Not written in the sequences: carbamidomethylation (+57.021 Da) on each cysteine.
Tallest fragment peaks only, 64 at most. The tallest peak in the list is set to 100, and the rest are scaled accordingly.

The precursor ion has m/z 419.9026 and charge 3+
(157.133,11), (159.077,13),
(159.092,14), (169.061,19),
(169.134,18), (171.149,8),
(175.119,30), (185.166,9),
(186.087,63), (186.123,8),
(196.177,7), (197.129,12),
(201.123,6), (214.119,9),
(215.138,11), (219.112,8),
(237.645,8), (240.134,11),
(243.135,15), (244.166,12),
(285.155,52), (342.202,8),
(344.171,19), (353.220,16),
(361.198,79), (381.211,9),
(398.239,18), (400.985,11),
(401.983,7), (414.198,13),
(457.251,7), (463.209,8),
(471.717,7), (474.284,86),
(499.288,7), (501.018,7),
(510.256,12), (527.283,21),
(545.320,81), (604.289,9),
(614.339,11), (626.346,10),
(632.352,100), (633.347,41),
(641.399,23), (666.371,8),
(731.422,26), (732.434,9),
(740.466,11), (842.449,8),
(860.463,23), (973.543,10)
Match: ANVLEVSALWR (99%)
Calculated monoisotopic mass: 1256.6877 Da
Precursor error: -1.4 ppm
Intensity explained: 74%
Bonds covered: 9 of 10
Taxon: Aquifex aeolicus
Residues the ladder does not order: A1-N2
Peaks accounted for:
632.35,y5
474.28,y3
545.32,y4
361.20,y2
186.09,b2
285.16,b3
175.12,y1
731.42,y6
860.46,y7
527.28,b5
169.06,b2-NH3
344.17,y2-NH3
398.24,b4
243.14,internal LE
159.09,imm W
159.08,internal SA
510.26,b5-NH3
614.34,y5-H2O
215.14,internal LE-CO
626.35,b6
973.54,y8
381.21,b4-NH3
214.12,internal NV
237.65,y3 2+
842.45,y7-H2O
342.20,internal VLE
186.12,internal NV-CO
499.29,a5

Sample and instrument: The sample originates from Aquifex aeolicus. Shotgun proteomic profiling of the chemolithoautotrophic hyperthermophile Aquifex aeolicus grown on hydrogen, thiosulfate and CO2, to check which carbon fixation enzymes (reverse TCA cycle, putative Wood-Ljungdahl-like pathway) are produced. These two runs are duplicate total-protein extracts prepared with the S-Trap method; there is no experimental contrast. Sample conditions: strain: VF5; material: cells; medium: SME mineral medium with thiosulfate under H2/CO2; time: late exponential phase; extract: total protein extract (5% SDS), S-Trap digestion. Protease for the digest: trypsin. Fragmentation was carried out by HCD, with Q Exactive as the instrument.